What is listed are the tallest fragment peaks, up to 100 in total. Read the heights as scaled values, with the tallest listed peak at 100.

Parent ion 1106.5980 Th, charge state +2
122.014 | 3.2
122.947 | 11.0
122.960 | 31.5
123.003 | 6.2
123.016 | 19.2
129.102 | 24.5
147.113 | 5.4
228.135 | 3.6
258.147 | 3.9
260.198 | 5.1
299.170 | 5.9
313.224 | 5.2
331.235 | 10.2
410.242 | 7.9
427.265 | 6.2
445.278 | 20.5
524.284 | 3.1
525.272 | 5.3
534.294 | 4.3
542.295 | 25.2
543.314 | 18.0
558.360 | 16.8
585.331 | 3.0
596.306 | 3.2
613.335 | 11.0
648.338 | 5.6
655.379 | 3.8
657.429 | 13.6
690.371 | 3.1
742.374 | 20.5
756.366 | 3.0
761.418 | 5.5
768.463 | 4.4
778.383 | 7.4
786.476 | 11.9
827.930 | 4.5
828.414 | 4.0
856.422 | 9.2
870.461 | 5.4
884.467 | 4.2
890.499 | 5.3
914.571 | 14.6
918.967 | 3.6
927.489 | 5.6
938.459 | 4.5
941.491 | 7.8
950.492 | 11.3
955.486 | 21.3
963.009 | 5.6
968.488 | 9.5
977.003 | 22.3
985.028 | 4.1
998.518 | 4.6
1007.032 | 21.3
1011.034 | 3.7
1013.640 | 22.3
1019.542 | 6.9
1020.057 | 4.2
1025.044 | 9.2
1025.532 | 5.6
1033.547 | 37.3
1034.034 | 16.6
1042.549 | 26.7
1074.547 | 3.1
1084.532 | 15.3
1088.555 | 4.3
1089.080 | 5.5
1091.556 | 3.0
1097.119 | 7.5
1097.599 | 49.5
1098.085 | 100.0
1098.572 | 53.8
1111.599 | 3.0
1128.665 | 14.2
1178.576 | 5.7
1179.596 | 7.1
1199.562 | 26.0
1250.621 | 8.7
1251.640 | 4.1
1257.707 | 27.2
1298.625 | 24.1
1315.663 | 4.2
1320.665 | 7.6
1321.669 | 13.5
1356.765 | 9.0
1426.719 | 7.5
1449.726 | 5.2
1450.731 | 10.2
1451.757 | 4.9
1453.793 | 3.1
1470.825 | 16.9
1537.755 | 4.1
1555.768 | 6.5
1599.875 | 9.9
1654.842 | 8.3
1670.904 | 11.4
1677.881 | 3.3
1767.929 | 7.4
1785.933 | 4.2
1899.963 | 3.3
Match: KALNDAENVEDVKEVLNAIK, almost certain, 99%
Molecular formula: C95H162N26O34 | Calculated mass: 2211.1747 Da | Explained intensity: 72% | Cleavages seen: 19 of 19 | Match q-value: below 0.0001 | Protein match: Conserved hypothetical archaeal protein (MMP1586, Q6LWW8) | Location: 47-66
What each peak is:
147.113 → y1
260.198 → y2
331.235 → y3
445.278 → y4
558.360 → y5
657.429 → y6
786.476 → y7
914.571 → y8
1013.640 → y9
1128.665 → y10
1257.707 → y11
1356.765 → y12
1470.825 → y13
1599.875 → y14
1670.904 → y15
1785.933 → y16
1899.963 → y17
950.492 → y17 2+
1007.032 → y18 2+
1042.549 → y19 2+
313.224 → b3
427.265 → b4
542.295 → b5
613.335 → b6
742.374 → b7
856.422 → b8
955.486 → b9
1084.532 → b10
1199.562 → b11
1298.625 → b12
1426.719 → b13
1555.768 → b14
778.383 → b14 2+
1654.842 → b15
827.930 → b15 2+
1767.929 → b16
884.467 → b16 2+
941.491 → b17 2+
977.003 → b18 2+
1033.547 → b19 2+
129.102 → y1-H2O
768.463 → y7-H2O
1453.793 → y13-NH3
998.518 → y18-NH3 2+
1034.034 → y19-NH3 2+
410.242 → b4-NH3
524.284 → b5-H2O
525.272 → b5-NH3
596.306 → b6-NH3
938.459 → b9-NH3
1537.755 → b14-H2O
968.488 → b18-NH3 2+
1025.044 → b19-NH3 2+
927.489 → a9
1097.599 → precursor-H2O 2+
1098.085 → precursor-NH3 2+
228.135 → int LN
258.147 → int KE
299.170 → int ALN

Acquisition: The study covers Nitratidesulfovibrio vulgaris str. Hildenborough and Methanococcus maripaludis S2. Conditions of this sample: treatment: monoculture; material: whole cells; medium: CCMA medium, anaerobic, 37 °C; time: stationary phase. Protease: trypsin. Mass spectrometer Orbitrap Exploris 480, fragmentation HCD.